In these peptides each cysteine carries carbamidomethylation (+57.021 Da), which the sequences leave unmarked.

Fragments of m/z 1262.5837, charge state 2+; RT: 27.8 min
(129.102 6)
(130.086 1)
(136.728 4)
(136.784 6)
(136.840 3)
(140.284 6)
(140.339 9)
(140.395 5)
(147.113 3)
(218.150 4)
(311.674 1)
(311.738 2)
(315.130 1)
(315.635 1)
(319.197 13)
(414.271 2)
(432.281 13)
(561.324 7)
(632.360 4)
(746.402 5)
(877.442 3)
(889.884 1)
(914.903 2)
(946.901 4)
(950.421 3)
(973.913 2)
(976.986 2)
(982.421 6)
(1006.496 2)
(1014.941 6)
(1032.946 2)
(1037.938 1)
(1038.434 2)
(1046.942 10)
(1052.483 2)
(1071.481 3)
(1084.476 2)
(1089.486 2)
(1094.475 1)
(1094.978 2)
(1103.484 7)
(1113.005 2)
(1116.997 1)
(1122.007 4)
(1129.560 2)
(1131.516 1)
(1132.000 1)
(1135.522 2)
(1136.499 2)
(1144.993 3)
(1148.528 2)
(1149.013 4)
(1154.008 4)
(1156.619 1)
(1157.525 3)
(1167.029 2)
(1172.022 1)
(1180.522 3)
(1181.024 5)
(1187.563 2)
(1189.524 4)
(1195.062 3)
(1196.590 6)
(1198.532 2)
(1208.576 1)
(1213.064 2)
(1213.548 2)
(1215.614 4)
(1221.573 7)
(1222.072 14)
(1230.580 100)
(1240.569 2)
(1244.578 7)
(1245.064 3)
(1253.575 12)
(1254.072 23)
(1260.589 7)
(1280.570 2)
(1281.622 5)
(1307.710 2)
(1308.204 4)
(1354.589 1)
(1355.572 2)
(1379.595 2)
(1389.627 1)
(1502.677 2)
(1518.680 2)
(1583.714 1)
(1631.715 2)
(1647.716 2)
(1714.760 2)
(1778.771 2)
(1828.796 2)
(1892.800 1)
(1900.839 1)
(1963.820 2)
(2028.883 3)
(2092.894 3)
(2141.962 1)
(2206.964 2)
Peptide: VKEM[Oxidation]NERLEDEEEMNAELTAK - 99%
Molecular formula: C102H170N28O42S2
Monoisotopic mass: 2523.1469 Da
Bonds covered: 13 of 20
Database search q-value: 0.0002
Residues the ladder does not order: V1-E3, M4-E9
Ion assignments: 147.11 -> y1+; 218.15 -> y2+; 319.20 -> y3+; 432.28 -> y4+; 561.32 -> y5+; 632.36 -> y6+; 746.40 -> y7+; 877.44 -> y8+; 1006.50 -> y9+; 1135.52 -> y10+; 1379.60 -> y12+; 1084.48 -> y18++; 1260.59 -> b10+; 1389.63 -> b11+; 1518.68 -> b12+; 1647.72 -> b13+; 1778.77 -> b14+; 889.88 -> b14++; 1892.80 -> b15+; 946.90 -> b15++; 1963.82 -> b16+; 982.42 -> b16++; 2092.89 -> b17+; 1046.94 -> b17++; 1103.48 -> b18++; 1154.01 -> b19++; 1189.52 -> b20++; 129.10 -> y1-H2O+; 130.09 -> y1-NH3+; 414.27 -> y4-H2O+; 1052.48 -> y18-CH4SO++; 1196.59 -> b10-CH4SO+; 1583.71 -> b13-CH4SO+; 1714.76 -> b14-CH4SO+; 1828.80 -> b15-CH4SO+; 973.91 -> b16-NH3++; 2028.88 -> b17-CH4SO+; 1037.94 -> b17-H2O++; 1038.43 -> b17-NH3++; 2141.96 -> b18-CH4SO+; 1094.48 -> b18-H2O++; 1094.98 -> b18-NH3++; 1144.99 -> b19-H2O++; 1180.52 -> b20-H2O++; 1181.02 -> b20-NH3++; 1230.58 -> p-CH4SO++; 1253.58 -> p-H2O++; 1254.07 -> p-NH3++; 315.13 -> internal NAE

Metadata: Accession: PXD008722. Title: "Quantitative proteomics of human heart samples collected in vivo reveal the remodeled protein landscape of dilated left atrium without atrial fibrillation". The specimen is from Homo sapiens. The digest was prepared with trypsin. Instrument: Q Exactive (fragmentation by HCD).